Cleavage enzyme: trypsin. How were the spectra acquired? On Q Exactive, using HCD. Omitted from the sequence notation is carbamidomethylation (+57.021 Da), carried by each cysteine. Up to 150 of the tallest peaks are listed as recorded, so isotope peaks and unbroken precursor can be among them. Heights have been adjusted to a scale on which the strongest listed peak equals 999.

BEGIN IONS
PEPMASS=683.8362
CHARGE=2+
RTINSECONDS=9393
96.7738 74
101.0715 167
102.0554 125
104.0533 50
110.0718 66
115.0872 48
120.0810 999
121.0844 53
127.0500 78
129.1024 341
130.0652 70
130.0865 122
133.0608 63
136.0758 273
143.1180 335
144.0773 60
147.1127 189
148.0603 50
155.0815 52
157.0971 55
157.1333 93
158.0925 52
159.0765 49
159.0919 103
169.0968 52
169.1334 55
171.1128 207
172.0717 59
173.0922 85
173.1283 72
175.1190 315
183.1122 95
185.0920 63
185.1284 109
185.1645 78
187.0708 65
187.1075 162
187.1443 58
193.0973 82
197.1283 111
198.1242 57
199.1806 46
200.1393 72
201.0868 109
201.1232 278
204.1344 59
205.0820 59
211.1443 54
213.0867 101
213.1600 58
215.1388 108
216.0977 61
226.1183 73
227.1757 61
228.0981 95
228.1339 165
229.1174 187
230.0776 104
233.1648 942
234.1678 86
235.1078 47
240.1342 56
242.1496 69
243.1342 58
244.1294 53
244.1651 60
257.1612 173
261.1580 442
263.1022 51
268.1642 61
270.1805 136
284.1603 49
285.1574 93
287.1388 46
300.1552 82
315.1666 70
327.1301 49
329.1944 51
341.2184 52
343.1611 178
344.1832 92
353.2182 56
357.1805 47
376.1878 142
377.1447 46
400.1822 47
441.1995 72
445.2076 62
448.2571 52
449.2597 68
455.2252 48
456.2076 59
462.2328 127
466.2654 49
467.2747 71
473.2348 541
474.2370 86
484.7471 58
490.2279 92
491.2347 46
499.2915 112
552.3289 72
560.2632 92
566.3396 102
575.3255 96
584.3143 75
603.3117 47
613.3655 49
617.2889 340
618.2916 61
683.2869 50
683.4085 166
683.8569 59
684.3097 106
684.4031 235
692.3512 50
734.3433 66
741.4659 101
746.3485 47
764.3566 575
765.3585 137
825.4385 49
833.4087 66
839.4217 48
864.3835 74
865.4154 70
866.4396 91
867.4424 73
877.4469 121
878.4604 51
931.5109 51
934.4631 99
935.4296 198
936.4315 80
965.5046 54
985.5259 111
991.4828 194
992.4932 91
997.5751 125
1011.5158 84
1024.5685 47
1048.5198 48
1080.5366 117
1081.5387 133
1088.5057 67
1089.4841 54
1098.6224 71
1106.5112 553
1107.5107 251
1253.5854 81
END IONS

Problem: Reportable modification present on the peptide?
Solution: No, none to report.

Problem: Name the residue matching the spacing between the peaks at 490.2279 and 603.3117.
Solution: The gap is 113.0838, which matches leucine or isoleucine (L/I), residue mass 113.0841.

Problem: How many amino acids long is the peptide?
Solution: 13 residues long.

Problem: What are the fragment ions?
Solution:
m/z 147.11: y1 +K
m/z 473.23: y4 +PDN
m/z 560.26: y5 +S
m/z 617.29: y6 +G
m/z 764.36: y7 +F
m/z 877.45: y8 +I
m/z 934.46: y9 +G
m/z 1253.59: y12 +FDG
m/z 261.16: b2 +LF
m/z 376.19: b3 +D
m/z 490.23: b5 +GG
m/z 603.31: b6 +I
m/z 991.48: b10
m/z 1106.51: b11 +D
m/z 129.10: y1-H2O
m/z 130.09: y1-NH3
m/z 244.13: y2-NH3
m/z 455.23: y4-H2O
m/z 456.21: y4-NH3
m/z 746.35: y7-H2O
m/z 1089.48: y11-NH3
m/z 1088.51: b11-H2O
m/z 233.16: a2
m/z 462.23: a5
m/z 228.13: int GGI
m/z 230.08: int DGG
m/z 327.13: int PDN
m/z 343.16: int DGGI
m/z 377.14: int FDGG
m/z 120.08: immonium F
m/z 121.08: immonium F iso1
m/z 234.17: a2 iso1
m/z 474.24: y4 iso1
m/z 491.23: b5 iso1
m/z 618.29: y6 iso1
m/z 765.36: y7 iso1
m/z 992.49: b10 iso1
m/z 1107.51: b11 iso1

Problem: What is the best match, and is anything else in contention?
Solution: LFDGGIFGSPDNK - 99%

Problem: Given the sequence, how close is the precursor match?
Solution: Error in ppm: +1.0 (calculated m/z 683.8355).

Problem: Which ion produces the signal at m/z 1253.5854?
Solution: Assignment for m/z 1253.5854: y12, i.e. the last 12 residues (FDGGIFGSPDNK), charge 1+.